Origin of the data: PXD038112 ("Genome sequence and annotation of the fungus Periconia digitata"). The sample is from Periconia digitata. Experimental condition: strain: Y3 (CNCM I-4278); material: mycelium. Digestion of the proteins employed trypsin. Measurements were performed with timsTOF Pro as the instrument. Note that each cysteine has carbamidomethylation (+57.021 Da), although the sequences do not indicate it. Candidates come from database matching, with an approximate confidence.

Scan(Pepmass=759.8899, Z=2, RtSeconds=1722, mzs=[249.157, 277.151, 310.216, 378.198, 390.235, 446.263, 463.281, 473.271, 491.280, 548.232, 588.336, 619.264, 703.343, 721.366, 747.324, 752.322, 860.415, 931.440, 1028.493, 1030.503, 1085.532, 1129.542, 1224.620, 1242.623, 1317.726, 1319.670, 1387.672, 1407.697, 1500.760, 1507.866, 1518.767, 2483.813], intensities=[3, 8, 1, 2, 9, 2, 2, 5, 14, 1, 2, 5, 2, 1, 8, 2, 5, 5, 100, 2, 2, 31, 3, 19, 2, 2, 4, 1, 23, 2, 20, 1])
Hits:
  IYLTPALQAEEDR	99%
Elemental formula: C67H107N17O23
Calculated mass: 1517.7726 Da
Share of listed intensity explained: 85%
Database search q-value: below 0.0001
Source protein: NADH dehydrogenase [ubiquinone] 1 alpha subcomplex subunit 13 (PDIGIT_LOCUS12244, A0A9W4UQ62)
Species: Periconia digitata
Measured neutral mass: 1517.765 Da
Annotation:
- a2, 249.157
- b2, 277.151
- internal YLT, 378.198
- b3, 390.235
- b4-H2O, 473.271
- b4, 491.280
- y4, 548.232
- b5, 588.336
- y5, 619.264
- y12++, 703.343
- y6, 747.324
- y7, 860.415
- y8, 931.440
- y9, 1028.493
- y10, 1129.542
- y11-H2O, 1224.620
- y11, 1242.623
- y12-H2O, 1387.672
- prec, 1518.767